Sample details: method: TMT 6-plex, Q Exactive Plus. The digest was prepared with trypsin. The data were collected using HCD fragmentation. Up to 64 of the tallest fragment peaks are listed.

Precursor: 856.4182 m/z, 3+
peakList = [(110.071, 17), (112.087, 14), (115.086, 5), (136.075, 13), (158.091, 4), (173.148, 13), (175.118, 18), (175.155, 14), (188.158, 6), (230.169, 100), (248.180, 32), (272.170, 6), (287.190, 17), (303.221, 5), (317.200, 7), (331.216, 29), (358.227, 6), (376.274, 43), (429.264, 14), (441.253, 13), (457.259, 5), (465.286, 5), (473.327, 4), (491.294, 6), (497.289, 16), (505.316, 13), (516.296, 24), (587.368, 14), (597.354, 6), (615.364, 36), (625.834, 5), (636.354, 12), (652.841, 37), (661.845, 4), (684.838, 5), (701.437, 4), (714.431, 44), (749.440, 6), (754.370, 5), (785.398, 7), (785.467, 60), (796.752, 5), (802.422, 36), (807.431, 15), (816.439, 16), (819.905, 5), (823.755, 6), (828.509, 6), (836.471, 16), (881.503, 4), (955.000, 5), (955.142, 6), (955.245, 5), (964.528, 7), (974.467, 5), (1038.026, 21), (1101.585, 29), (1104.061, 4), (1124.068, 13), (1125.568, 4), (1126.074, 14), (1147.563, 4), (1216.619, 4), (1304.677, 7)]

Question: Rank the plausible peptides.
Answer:
1. (tmt)-TPS(ph)LRDQPM(ox)DHQSLMEK(tmt) (prob. 95%)

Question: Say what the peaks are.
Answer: immonium H (110.071); immonium R-NH3 (112.087); tag ion (230.169); a1 (303.221); b1 (331.216); y1 (376.274); b6-H3PO4 2+ (441.253); b3-H3PO4 (497.289); y2 (505.316); y3 (636.354); b10-H3PO4 2+ (684.838); y4 (749.440); precursor-H3PO4 3+ (823.755); y5 (836.471); b6-H3PO4 (881.503); y6 (964.528); y7 (1101.585); y8 (1216.619)

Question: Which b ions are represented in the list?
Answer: b1.

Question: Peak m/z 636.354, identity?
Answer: The ion y3 gives the peak at m/z 636.354; it corresponds to the last 3 residues (MEK), charge 1+.

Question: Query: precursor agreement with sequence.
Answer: The calculated m/z comes out at 856.4182, for an error of 0.0 ppm.

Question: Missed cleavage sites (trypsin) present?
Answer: 1; cleavage was missed after R5.